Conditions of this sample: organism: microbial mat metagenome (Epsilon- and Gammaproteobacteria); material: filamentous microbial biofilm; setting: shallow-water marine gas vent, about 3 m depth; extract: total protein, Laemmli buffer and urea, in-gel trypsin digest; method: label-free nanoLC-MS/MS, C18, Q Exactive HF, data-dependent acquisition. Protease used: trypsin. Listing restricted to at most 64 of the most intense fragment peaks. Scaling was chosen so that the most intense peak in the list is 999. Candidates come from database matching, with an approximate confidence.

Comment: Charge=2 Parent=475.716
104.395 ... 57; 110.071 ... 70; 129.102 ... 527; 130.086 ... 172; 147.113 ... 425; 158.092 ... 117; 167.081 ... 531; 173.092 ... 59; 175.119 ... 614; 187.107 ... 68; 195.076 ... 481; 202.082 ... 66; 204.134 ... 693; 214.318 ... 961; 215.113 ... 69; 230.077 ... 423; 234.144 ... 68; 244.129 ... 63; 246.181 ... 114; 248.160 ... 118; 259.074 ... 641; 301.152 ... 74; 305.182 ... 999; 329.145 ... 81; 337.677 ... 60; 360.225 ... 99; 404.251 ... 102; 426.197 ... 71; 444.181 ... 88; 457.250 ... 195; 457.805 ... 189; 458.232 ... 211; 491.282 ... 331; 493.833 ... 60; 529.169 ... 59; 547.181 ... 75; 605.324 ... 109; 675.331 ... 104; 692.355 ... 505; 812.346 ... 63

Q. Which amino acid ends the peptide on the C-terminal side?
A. Lysine, written K.

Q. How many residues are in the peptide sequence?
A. It contains 9 residues.

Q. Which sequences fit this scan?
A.
1) (-17.03)-QM(+15.99)SNSVTGK [99%]

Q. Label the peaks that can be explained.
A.
m/z 129.102: y1-H2O
m/z 130.086: y1-NH3
m/z 147.113: y1
m/z 187.107: y2-NH3
m/z 195.076: b2-CH4SO
m/z 202.082: internal SN
m/z 204.134: y2
m/z 259.074: b2
m/z 301.152: internal NSV
m/z 305.182: y3
m/z 337.677: y7-H2O(2+)
m/z 404.251: y4
m/z 491.282: y5
m/z 529.169: b5-H2O
m/z 547.181: b5
m/z 605.324: y6
m/z 675.331: y7-NH3
m/z 692.355: y7

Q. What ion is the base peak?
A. The peak at m/z 305.182 belongs to y3, i.e. the last 3 residues (TGK), charge 1+.